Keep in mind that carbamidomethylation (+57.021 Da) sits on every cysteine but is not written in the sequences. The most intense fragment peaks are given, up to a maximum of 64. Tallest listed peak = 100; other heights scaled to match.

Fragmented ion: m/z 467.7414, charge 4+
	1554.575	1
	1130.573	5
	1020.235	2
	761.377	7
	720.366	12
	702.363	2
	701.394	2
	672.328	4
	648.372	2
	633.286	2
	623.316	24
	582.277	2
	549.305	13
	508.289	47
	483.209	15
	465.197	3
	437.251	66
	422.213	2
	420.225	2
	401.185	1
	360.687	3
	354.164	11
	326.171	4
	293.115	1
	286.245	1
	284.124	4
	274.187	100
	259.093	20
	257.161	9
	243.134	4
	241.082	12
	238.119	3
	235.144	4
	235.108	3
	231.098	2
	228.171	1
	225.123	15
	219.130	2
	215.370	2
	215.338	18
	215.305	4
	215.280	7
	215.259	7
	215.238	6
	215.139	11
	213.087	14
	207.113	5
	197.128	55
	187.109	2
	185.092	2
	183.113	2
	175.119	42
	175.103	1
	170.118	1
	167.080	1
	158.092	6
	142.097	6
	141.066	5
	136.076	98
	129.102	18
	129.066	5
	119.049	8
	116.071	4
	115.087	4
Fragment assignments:
  175.119 y1+ +R
  274.187 y2+ +V
  437.251 y3+ +Y
  219.130 y3++
  508.289 y4+ +A
  623.316 y5+ +D
  720.366 y6+ +P
  360.687 y6++
  243.134 b2+ +EL
  158.092 y1-NH3+
  257.161 y2-NH3+
  420.225 y3-NH3+
  702.363 y6-H2O+
  225.123 b2-H2O+
  354.164 b3-H2O+
  483.209 b4-H2O+
  582.277 b5-H2O+
  1130.573 b9-H2O+
  672.328 b11-NH3++
  215.139 a2+
  185.092 int(PD-CO)
  207.113 int(AY-CO)
  213.087 int(PD)
  228.171 int(VK)
  231.098 int(EE-CO)
  235.108 int(AY)
  241.082 int(EE-H2O)
  259.093 int(EE)
  284.124 int(PDA)
  293.115 int(EY)
  549.305 int(KKEY)
  136.076 Imm-Y
Sequence: ELEEVKKEYPDAYVR
Estimated confidence: 99%
Runners-up: nothing close
Mods: none; Share of listed intensity explained: 74%; Order not shown by the fragments: E1-L2, E3-Y9

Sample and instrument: Species: Brachypodium distachyon. Recorded for this sample: material: leaf; health: healthy; extract: co-immunoprecipitation eluate, in-gel trypsin digest. Proteins were digested with trypsin. The experiment used Q Exactive HF as its mass spectrometer. Fragment m/z values are singly charged equivalents where a charge could be assigned, and as recorded otherwise.